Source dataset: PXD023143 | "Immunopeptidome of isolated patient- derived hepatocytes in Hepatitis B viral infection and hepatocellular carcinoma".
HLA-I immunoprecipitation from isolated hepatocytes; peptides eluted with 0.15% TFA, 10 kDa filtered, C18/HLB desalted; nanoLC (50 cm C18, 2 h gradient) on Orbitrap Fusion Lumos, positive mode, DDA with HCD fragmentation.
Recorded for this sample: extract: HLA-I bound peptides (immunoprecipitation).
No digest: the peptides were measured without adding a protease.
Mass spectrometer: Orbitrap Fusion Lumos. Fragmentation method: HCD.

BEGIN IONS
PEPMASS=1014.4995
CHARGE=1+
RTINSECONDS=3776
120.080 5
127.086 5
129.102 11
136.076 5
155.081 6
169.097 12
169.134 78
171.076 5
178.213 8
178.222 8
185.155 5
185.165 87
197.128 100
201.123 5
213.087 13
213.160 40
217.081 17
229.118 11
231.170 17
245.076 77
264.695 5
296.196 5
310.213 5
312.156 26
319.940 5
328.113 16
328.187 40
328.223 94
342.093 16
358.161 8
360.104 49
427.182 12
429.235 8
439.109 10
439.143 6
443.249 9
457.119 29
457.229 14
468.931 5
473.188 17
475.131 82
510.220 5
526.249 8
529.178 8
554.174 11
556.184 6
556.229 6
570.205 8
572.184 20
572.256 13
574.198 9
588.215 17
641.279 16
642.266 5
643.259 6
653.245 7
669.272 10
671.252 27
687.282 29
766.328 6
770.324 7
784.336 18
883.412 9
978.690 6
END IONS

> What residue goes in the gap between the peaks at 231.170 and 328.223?
Between the peaks lies a gap of 97.053, matching proline (P), for which the residue mass is 97.053.

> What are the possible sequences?
VIDEDDPVL
ID confidence: near certain, 99%

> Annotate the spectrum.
{"328.223": "y3", "185.165": "a2", "475.131": "int DEDD", "360.104": "int DED", "328.187": "b3", "213.160": "b2", "687.282": "b6", "312.156": "int DPV", "784.336": "b7", "473.188": "int IDED", "231.170": "y2", "342.093": "int DED-H2O", "328.113": "int DDP", "457.229": "b4", "572.256": "b5", "427.182": "int DDPV", "669.272": "b6-H2O", "883.412": "b8", "443.249": "y4", "358.161": "int IDE", "429.235": "a4", "766.328": "b7-H2O", "310.213": "y3-H2O"}

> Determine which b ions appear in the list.
b2, b3, b4, b5, b6, b7 and b8.